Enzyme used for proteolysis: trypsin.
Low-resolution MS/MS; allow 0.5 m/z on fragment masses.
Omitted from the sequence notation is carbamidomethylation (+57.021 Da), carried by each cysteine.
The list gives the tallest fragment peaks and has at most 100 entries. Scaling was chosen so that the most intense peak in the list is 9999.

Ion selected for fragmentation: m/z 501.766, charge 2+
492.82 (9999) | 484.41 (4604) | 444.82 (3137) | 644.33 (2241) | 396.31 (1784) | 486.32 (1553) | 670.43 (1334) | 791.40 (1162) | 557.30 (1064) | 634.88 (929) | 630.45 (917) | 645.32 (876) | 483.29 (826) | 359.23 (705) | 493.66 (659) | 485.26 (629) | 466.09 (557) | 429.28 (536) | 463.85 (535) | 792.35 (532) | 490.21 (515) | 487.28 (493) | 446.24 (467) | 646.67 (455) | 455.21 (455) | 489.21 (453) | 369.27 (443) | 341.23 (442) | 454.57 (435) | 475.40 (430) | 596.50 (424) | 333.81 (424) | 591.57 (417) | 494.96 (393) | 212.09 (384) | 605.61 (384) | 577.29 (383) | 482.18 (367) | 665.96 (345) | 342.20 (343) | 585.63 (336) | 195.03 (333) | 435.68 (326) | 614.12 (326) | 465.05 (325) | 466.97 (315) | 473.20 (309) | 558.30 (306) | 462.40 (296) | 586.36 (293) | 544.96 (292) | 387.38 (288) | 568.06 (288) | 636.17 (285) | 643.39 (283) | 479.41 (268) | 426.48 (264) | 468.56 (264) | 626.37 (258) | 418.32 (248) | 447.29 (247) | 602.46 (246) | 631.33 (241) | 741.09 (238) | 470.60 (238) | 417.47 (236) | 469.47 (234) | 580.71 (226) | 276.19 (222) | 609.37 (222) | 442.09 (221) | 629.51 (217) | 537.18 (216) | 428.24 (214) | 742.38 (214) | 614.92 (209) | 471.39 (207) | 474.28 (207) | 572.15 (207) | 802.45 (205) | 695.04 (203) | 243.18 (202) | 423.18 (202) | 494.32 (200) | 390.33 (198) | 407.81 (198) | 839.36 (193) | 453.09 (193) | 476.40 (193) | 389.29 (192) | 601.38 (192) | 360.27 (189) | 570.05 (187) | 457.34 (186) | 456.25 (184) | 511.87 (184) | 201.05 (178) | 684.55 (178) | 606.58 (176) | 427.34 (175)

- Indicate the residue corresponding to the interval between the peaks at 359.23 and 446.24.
  Gap of 87.01 observed, consistent with residue mass 87.03 for serine (S).

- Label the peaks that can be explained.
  {"b2-NH3": 195.03, "b2": 212.09, "y2": 276.19, "b3-H2O": 341.23, "b3": 359.23, "b3 iso1": 360.27, "y3": 389.29, "y7^2": 396.31, "b4-H2O": 428.24, "y8^2": 444.82, "b4": 446.24, "y4": 486.32, "y4 iso1": 487.28, "prec-H2O^2": 492.82, "y5": 557.30, "y5 iso1": 558.30, "y6-H2O": 626.37, "y6": 644.33, "y6 iso1": 645.32, "y7": 791.40, "y7 iso1": 792.35}

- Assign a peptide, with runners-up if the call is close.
    NPFSAPLEK	99%